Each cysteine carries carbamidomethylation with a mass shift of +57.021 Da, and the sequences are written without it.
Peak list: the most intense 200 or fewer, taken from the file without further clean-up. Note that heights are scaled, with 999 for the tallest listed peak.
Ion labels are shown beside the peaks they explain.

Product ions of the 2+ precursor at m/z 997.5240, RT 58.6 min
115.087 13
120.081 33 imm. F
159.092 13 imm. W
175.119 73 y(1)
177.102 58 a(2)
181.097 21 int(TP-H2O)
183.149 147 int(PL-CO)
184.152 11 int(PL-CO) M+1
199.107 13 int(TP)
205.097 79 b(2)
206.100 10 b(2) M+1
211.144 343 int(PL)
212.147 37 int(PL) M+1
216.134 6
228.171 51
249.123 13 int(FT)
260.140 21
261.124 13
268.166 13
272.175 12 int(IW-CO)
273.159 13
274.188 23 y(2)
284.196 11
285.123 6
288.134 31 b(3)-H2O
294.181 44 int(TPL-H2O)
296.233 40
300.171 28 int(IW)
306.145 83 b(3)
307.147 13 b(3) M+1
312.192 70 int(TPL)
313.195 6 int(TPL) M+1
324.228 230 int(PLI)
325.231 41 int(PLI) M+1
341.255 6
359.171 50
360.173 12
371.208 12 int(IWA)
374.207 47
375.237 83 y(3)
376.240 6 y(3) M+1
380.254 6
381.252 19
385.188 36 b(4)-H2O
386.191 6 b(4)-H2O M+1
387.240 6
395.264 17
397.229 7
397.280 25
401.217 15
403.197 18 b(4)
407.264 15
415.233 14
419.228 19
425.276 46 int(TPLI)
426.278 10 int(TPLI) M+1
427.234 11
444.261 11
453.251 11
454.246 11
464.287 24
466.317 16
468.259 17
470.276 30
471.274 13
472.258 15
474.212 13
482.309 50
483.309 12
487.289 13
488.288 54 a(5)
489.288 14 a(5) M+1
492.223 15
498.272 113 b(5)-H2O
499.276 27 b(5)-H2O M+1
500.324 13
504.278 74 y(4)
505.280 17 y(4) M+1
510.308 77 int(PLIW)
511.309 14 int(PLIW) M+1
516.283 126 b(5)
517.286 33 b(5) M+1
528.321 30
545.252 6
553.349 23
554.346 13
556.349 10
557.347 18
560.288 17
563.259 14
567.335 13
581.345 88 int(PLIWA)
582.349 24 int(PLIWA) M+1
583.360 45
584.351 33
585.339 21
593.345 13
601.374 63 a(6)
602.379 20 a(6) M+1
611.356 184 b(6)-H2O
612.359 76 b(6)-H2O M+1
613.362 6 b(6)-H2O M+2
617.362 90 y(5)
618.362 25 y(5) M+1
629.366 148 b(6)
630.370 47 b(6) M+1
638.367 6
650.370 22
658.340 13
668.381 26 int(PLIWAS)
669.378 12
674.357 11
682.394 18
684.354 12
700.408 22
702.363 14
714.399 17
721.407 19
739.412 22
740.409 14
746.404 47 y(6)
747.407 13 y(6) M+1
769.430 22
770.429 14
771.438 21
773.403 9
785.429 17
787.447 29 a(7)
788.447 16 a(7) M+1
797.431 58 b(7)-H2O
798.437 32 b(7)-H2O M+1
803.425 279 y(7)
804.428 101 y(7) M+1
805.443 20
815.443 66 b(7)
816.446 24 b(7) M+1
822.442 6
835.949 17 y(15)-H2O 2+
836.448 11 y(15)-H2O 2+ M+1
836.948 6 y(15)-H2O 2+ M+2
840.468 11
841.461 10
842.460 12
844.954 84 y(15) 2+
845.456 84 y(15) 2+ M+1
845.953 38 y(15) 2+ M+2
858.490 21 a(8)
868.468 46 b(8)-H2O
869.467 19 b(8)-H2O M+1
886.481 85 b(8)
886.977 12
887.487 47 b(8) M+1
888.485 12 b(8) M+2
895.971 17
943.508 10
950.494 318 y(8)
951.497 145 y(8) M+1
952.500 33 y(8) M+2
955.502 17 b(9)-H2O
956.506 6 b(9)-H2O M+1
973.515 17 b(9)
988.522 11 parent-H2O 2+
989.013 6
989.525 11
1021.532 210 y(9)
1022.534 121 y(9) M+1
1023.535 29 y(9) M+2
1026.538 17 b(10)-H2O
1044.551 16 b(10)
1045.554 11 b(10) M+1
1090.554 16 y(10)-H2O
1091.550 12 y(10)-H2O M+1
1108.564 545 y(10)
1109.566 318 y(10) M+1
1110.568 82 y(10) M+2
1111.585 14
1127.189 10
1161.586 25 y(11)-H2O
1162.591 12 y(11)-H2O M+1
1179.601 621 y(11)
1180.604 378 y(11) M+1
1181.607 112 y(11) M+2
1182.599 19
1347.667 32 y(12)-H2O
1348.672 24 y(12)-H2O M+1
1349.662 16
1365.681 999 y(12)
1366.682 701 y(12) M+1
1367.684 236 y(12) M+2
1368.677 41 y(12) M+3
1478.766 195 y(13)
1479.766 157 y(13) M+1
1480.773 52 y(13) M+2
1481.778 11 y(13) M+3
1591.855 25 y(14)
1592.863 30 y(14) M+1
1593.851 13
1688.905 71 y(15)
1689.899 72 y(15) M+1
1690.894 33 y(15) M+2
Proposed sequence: GFTPLIWASAFGEIETVR
Match confidence: confident, 99%
PTMs: none
Chemical formula: C94H140N22O26
Theoretical neutral mass: 1993.0309 Da
Precursor mass error: +1.3 ppm
Intensity explained: 87%
Protein match: DNA-binding protein RFXANK (RFXANK, O14593)
Location: 124-141

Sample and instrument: The biological material was derived from Homo sapiens. Enzymatic digestion was performed using trypsin. Fragmentation was carried out by HCD.